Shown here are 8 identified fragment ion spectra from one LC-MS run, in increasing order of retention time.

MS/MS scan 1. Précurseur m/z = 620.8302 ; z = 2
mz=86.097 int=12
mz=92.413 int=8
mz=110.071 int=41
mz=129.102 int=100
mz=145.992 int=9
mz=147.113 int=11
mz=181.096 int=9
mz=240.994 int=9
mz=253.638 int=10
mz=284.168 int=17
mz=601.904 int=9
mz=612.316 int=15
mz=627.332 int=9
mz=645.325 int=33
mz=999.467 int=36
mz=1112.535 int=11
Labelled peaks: 147.11 y1+ +K, 284.17 y2+ +H, 999.47 y9+, 129.10 y1-H2O+, 612.32 prec-NH3++, 86.10 immonium L/I, 110.07 immonium H
Interpretation: KLGEELGTEHK
ID confidence: 0.90
Elemental formula: C53H89N15O19 | Calculated monoisotopic mass: 1239.6459 Da | Precursor mass error: -0.1 ppm | Bonds covered: 3 of 10 | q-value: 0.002

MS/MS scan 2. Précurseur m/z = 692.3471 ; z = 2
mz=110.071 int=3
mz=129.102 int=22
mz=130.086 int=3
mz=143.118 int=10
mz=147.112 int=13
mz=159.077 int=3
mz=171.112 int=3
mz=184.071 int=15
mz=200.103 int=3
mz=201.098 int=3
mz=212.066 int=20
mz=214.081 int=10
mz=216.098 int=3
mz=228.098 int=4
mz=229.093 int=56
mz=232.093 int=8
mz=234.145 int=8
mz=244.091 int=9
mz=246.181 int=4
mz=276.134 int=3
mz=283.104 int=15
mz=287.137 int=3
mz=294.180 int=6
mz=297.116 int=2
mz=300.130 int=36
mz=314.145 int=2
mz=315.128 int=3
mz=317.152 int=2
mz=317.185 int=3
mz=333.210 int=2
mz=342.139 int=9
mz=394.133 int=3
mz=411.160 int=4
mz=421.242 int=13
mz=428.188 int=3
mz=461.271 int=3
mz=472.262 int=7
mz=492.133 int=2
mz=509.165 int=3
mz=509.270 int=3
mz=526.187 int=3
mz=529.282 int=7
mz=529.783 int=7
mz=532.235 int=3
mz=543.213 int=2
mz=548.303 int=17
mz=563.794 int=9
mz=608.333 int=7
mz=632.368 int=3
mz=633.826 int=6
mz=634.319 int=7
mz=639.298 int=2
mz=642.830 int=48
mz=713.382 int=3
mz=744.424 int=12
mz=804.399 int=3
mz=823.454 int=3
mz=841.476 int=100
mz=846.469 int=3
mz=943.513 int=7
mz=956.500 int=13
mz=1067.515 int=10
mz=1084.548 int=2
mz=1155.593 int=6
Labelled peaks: 147.11 y1+ +K, 234.15 y2+ +S, 333.21 y3+ +V, 461.27 y5+ +GA, 548.30 y6+ +S, 744.42 y8+ +PV, 841.48 y9+ +P, 421.24 y9++, 956.50 y10+ +D, 1155.59 y12+ +AQ, 229.09 b2+ +NN, 300.13 b3+ +A, 428.19 b4+ +Q, 543.21 b5+ +D, 129.10 y1-H2O+, 130.09 y1-NH3+, 212.07 b2-NH3+, 283.10 b3-NH3+, 411.16 b4-NH3+, 526.19 b5-NH3+, 201.10 a2+, 143.12 internal AV-CO, 171.11 internal AV, 200.10 internal AQ, 216.10 internal SGA, 244.09 internal QD, 294.18 internal PPV, 314.15 internal NAQ, 315.13 internal AQD, 509.27 internal PPVSGA
Interpretation: NNAQDPPVSGAVSK
ID confidence: 0.99
Elemental formula: C57H94N18O22 | Calculated monoisotopic mass: 1382.6790 Da | Precursor mass error: +0.5 ppm | Bonds covered: 10 of 13 | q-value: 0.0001

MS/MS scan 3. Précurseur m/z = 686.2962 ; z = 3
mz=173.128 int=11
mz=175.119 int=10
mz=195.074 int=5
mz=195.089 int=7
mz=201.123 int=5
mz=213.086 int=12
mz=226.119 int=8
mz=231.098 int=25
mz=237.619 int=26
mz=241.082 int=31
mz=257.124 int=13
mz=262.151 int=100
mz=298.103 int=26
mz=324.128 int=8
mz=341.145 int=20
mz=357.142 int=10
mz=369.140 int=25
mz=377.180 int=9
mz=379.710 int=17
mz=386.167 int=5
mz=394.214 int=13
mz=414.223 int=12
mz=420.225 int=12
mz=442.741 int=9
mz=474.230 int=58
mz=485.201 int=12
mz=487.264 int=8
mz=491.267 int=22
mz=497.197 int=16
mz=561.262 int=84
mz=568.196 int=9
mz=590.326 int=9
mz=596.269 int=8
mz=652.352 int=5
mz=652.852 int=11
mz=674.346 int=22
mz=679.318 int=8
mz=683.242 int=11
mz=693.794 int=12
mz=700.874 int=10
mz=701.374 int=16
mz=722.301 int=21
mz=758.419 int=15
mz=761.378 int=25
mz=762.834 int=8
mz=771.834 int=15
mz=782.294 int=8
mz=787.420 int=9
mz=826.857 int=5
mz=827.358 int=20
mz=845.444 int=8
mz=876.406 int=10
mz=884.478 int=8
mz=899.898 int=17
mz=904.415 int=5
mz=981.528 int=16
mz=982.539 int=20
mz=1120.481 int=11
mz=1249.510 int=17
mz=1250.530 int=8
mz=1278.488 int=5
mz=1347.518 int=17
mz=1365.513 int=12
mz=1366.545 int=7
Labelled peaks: 175.12 y1+ +R, 262.15 y2+ +S, 377.18 y3+ +D, 474.23 y4+ +P, 237.62 y4++, 561.26 y5+ +S, 674.35 y6+ +L, 761.38 y7+ +S, 876.41 y8+ +D, 1120.48 y10+ +ED, 1249.51 y11+ +E, 693.79 y12++ +H, 722.30 y13++ +G, 771.83 y14++ +V, 899.90 y17++ +GAQ, 762.83 y14-H2O++, 826.86 y15-H2O++, 827.36 y15-NH3++, 241.08 b2-H2O+, 298.10 b3-H2O+, 369.14 b4-H2O+, 497.20 b5-H2O+, 596.27 b6-H2O+, 1278.49 b12-H2O+, 1365.51 b13-H2O+, 231.10 a2+, 173.13 internal SL-CO, 195.09 internal GH, 201.12 internal SL, 213.09 internal PD, 257.12 internal GAQ, 324.13 internal GHE, 386.17 internal EGAQ
Interpretation: EEGAQVGHEEDDSLSPDSR
ID confidence: 0.99
Elemental formula: C81H125N25O38 | Calculated monoisotopic mass: 2055.8617 Da | Precursor mass error: +2.4 ppm | Bonds covered: 14 of 18 | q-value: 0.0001

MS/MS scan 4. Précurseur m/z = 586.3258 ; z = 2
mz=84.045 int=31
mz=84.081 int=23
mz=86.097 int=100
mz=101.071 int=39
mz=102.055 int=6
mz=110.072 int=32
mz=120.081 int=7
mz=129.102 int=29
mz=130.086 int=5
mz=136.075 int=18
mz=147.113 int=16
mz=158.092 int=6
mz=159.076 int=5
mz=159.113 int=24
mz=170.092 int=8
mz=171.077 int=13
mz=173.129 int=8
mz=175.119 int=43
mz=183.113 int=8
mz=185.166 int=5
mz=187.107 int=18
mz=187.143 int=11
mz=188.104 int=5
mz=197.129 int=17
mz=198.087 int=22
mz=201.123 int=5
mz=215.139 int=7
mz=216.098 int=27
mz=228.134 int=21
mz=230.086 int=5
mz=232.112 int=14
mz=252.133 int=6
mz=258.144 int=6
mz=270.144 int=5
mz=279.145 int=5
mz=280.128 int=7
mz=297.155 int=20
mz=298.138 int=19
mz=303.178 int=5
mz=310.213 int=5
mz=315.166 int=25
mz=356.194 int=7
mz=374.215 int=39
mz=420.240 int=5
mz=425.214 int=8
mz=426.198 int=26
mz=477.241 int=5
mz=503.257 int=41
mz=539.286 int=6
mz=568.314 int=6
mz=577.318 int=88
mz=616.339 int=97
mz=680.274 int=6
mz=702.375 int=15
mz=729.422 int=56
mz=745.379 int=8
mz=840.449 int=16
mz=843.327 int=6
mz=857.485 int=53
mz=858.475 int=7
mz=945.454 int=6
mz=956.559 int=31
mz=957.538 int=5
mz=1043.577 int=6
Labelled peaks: 175.12 y1+ +R, 303.18 y2+ +Q, 374.22 y3+ +A, 503.26 y4+ +E, 616.34 y5+ +L, 729.42 y6+ +I, 857.49 y7+ +Q, 956.56 y8+ +V, 1043.58 y9+ +S, 216.10 b2+ +QS, 315.17 b3+ +V, 158.09 y1-NH3+, 420.24 y7-H2O++, 198.09 b2-H2O+, 297.16 b3-H2O+, 298.14 b3-NH3+, 425.21 b4-H2O+, 426.20 b4-NH3+, 539.29 b5-NH3+, 101.07 a1+, 188.10 a2+, 577.32 prec-H2O++, 159.11 internal SV-CO, 187.11 internal SV, 228.13 internal VQ, 84.05 immonium E-H2O, 86.10 immonium L/I, 102.06 immonium E
Interpretation: QSVQILEAQR
ID confidence: 0.99
Elemental formula: C49H86N16O17 | Calculated monoisotopic mass: 1170.6357 Da | Precursor mass error: +1.2 ppm | Bonds covered: 9 of 9 | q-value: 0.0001

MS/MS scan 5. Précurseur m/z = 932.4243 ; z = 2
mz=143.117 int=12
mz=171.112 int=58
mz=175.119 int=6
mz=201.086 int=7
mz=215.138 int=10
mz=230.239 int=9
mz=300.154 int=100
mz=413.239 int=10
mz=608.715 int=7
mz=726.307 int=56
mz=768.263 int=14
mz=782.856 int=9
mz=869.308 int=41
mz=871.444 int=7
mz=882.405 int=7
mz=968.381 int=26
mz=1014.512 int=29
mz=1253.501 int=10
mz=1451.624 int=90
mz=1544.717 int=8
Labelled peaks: 768.26 y6+, 869.31 y7+ +T, 968.38 y8+ +V, 1253.50 y11+ +GDI, 1451.62 y13+ +PT, 726.31 y13++, 782.86 y14++ +L, 171.11 b2+ +VA, 300.15 b3+ +E, 413.24 b4+ +L, 143.12 a2+, 201.09 internal AE
Interpretation: VAELPTGDIVTC(cam)C(cam)EDGK
ID confidence: 0.90
Elemental formula: C76H126N20O30S2 | Calculated monoisotopic mass: 1862.8390 Da | Precursor mass error: -2.7 ppm | Bonds covered: 7 of 16 | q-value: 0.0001

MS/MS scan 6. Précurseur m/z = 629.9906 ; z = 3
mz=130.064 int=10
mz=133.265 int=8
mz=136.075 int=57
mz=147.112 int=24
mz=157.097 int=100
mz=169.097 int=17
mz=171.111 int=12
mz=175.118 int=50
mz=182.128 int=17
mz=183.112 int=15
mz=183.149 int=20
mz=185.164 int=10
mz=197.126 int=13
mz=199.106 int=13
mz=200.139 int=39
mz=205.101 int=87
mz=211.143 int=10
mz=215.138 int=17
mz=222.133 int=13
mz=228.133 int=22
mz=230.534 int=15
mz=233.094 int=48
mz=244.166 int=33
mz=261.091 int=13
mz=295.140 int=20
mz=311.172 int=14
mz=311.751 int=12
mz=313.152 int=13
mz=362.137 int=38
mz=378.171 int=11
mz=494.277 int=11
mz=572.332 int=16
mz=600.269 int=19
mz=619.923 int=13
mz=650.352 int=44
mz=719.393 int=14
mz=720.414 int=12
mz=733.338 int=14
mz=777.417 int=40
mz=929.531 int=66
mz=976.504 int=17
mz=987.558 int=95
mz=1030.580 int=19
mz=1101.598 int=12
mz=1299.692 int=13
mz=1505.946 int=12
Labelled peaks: 147.11 y1+ +K, 777.42 y6+, 987.56 y8+ +PI, 494.28 y8++, 1101.60 y9+ +N, 1299.69 y11+ +PT, 650.35 y11++, 233.09 b2+ +TM, 362.14 b3+ +E, 205.10 a2+, 295.14 internal NPT-H2O, 313.15 internal NPT, 600.27 internal PIMEE
Interpretation: TMEINPTNPIMEELKK
ID confidence: 0.90
Elemental formula: C81H138N20O27S2 | Calculated monoisotopic mass: 1886.9482 Da | Precursor mass error: +1.0 ppm | Bonds covered: 7 of 15 | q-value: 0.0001

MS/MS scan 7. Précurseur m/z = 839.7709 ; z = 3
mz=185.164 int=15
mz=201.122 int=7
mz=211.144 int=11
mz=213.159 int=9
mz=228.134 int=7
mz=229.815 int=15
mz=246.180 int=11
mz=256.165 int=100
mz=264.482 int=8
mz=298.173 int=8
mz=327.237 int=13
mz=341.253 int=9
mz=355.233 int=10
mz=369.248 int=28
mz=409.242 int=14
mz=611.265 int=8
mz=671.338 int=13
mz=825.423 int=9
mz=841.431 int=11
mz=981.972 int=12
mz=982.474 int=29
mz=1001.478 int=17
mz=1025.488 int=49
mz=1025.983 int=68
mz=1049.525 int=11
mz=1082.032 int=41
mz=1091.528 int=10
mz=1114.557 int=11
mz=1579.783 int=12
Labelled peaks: 246.18 y2+ +VK, 409.24 y3+ +Y, 671.34 y5+ +FD, 1001.48 y8+ +C(cam)GI, 1114.56 y9+ +I, 981.97 y19++, 1025.49 y20++ +S, 1082.03 y21++ +L, 256.17 b3+ +VGV, 355.23 b4+ +V, 327.24 a4+, 185.16 internal VL-CO, 201.12 internal LS, 213.16 internal VL, 369.25 internal GVVL, 982.47 y19++ 13C, 1025.98 y20++ 13C
Interpretation: VGVVLSGGQAAGGHNVIC(cam)GIFDYVK
ID confidence: 0.90
Elemental formula: C112H177N31O33S | Calculated monoisotopic mass: 2516.2846 Da | Precursor mass error: +2.5 ppm | Bonds covered: 9 of 24 | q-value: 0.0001

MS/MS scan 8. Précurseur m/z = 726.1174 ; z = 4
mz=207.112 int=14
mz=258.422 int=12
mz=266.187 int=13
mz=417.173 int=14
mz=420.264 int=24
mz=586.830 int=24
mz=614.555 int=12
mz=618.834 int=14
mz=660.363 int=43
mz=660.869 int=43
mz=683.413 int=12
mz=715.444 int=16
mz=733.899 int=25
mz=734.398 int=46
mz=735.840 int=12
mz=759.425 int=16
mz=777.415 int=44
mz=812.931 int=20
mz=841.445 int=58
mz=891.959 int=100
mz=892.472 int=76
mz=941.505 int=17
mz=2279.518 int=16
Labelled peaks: 683.41 y7+, 420.26 y8++ +R, 586.83 y11++ +AFD, 660.36 y12++ +F, 733.90 y13++ +F, 777.42 y14++ +S, 812.93 y15++ +A, 841.45 y16++ +G, 891.96 y17++ +T, 941.51 y18++ +V, 660.87 y12++ 13C
Interpretation: ATEQAEDKFVTGASFFAFDRPLAAVGR
ID confidence: 0.90
Elemental formula: C131H197N35O40 | Calculated monoisotopic mass: 2900.4457 Da | Precursor mass error: -1.8 ppm | Bonds covered: 10 of 26 | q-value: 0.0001

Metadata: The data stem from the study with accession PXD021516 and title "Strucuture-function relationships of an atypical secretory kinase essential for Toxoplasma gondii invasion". Material from Toxoplasma gondii GT1 was analysed. Enzyme used for proteolysis: trypsin. The measurements were made on Q Exactive Plus.